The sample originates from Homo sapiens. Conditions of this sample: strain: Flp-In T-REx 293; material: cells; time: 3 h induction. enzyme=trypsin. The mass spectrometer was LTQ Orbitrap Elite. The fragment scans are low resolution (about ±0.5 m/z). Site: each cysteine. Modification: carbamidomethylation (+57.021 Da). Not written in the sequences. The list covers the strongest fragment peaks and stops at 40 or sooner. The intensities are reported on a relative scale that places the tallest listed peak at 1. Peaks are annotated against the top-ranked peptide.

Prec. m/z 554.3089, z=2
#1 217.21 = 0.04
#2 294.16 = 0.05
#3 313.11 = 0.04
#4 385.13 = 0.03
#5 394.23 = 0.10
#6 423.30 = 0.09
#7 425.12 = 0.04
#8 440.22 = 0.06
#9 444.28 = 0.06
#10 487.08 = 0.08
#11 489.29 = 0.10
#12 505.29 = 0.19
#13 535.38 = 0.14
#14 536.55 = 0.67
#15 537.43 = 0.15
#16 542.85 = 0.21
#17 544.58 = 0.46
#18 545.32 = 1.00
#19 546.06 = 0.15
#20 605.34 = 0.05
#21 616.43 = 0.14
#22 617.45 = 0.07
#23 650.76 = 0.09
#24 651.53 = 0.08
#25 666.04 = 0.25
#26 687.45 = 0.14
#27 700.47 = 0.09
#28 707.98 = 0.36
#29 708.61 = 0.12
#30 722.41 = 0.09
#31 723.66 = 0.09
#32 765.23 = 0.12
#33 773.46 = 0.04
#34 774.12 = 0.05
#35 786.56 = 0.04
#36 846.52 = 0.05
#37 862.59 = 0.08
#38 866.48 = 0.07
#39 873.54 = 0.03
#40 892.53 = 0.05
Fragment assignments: 294.16 is y2 +LR[Label:13C(6)], 423.30 is y3 +E, 536.55 is y4 +L, 866.48 is y7 +NTD, 440.22 is b4-NH3, 786.56 is a7, 545.32 is precursor-H2O++, 537.43 is y4 iso1
Peptide call: QLNTDLELR[Label:13C(6)]
Posterior probability: 0.99
Theoretical neutral mass: 1106.6027 Da
Explained intensity: 37%
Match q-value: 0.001
Protein match: Early endosome antigen 1 (EEA1, Q15075)
Protein positions: 758-766
Taxon: Homo sapiens
Residues whose order the peaks leave open: Q1-L2, N3-D5, L8-R9